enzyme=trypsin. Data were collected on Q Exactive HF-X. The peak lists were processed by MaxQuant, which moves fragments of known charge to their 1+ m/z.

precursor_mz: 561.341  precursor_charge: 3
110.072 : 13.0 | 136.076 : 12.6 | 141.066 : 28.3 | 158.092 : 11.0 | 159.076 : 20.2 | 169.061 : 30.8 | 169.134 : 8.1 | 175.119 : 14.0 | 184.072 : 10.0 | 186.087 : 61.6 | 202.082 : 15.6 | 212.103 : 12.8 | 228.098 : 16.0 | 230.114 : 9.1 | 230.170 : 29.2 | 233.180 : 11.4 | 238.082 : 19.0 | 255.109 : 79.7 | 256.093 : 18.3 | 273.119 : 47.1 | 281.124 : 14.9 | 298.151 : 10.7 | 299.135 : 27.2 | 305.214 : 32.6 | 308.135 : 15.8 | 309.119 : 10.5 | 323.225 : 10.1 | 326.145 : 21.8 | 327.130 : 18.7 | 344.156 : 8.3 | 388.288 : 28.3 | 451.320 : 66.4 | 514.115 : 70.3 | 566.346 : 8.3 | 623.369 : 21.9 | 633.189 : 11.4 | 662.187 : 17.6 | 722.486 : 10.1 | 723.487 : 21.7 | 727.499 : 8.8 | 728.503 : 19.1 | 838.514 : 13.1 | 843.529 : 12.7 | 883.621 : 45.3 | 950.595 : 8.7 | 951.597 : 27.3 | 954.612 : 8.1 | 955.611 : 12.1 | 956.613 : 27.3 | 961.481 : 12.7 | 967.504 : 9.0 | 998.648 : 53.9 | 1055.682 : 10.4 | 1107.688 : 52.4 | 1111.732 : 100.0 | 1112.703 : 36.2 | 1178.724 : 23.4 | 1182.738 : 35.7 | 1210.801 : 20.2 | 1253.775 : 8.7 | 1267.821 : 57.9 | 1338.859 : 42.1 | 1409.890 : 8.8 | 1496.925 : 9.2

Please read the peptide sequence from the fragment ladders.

Taking the precursor at m/z 561.341 with its charge of 3+, we get a neutral mass of 1681.001 Da.

y series, read from the C-terminus, beginning at water plus a proton (19.018):
y1 451.320: +432.302 = K(+304.21)
y2 883.621: +432.301 = K(+304.21)
y3 998.648: +115.027 = D
y4 1111.732: +113.084 = L/I
y5 1210.801: +99.069 = V
y6 1267.821: +57.020 = G
y7 1338.859: +71.038 = A
y8 1409.890: +71.031 = A
y9 1496.925: +87.035 = S
Going from the last y ion to the whole peptide (MH+): 185.08 = a gap, perhaps A + N, or G + Q

Starting from a proton (1.007), the b series reads from the N-terminus:
b2 186.087: +185.080 = a gap, perhaps A + N, or G + Q
b3 273.119: +87.032 = S
b4 344.156: +71.037 = A

Putting the steps together: <gap 185.080>SAAGVLDK[TMTpro]K[TMTpro]. This is not a full sequence. Mass does not tell L from I, so L stands for either.

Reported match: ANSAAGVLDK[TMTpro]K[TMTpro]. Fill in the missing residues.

185.080 = AN (calculated 185.080)
Peptide mass: 1681.002 Da (calculated).

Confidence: 0.99
Peak annotations:
141.066: int SA-H2O
158.092: a2
159.076: int SA
169.061: b2-NH3
184.072: int NS-H2O
186.087: b2
202.082: int NS
212.103: int SAA-H2O
230.114: int SAA
255.109: b3-H2O
256.093: b3-NH3
273.119: b3
305.214: intact tag
326.145: b4-H2O
327.130: b4-NH3
344.156: b4
451.320: y1
883.621: y2
998.648: y3
1111.732: y4
1210.801: y5
1267.821: y6
1338.859: y7
1409.890: y8
1496.925: y9